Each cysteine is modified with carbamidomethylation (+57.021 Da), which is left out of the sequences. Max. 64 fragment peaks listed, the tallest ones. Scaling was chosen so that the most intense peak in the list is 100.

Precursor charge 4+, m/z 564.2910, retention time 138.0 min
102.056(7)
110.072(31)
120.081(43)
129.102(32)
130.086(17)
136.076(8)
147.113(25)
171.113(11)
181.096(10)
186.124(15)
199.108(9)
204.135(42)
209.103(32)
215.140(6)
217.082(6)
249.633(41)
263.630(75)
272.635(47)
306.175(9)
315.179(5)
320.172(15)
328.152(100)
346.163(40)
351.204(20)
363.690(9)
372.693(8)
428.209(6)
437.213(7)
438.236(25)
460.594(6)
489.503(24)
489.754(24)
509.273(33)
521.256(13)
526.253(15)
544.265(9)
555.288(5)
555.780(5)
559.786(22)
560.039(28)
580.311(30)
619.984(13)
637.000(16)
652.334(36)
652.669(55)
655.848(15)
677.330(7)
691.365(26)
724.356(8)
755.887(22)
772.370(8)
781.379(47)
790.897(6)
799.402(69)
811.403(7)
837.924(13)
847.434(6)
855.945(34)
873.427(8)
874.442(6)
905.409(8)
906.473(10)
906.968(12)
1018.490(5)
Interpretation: HAHPTLSEAFREANLAASFGK, 99%
Formula: C100H152N30O30
Monoisotopic mass: 2253.1291 Da
Explained intensity: 80%
Bond coverage: 16 of 20
From protein: Dihydrolipoyl dehydrogenase, mitochondrial (DLD, P09622)
Residues: 485-505
Organism: Homo sapiens
Measured neutral mass: 2253.135 Da
Stretches of unproven order: H1-A2, F10-A13
Fragment ions:
147.113,y1
204.135,y2
351.204,y3
438.236,y4
509.273,y5
580.311,y6
655.848,y12++
691.365,y13++
755.887,y14++
799.402,y15++
855.945,y16++
906.473,y17++
637.000,y18+++
209.103,b2
346.163,b3
544.265,b5
272.635,b5++
372.693,b7++
873.427,b8
437.213,b8++
724.356,b13++
781.379,b14++
521.256,b14+++
837.924,b15++
129.102,y1-H2O
130.086,y1-NH3
186.124,y2-H2O
790.897,y15-NH3++
847.434,y16-NH3++
328.152,b3-H2O
526.253,b5-H2O
263.630,b5-H2O++
320.172,b6-H2O++
363.690,b7-H2O++
428.209,b8-H2O++
772.370,b14-H2O++
559.786,precursor-H2O++++
560.039,precursor-NH3++++
171.113,PT-CO internal
181.096,PT-H2O internal
199.108,PT internal
215.140,TL internal
217.082,SE internal
102.056,immonium E
110.072,immonium H
120.081,immonium F
906.968,y17++ iso1

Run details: The analysed material came from Homo sapiens. Tandem mass spectra were obtained by HCD.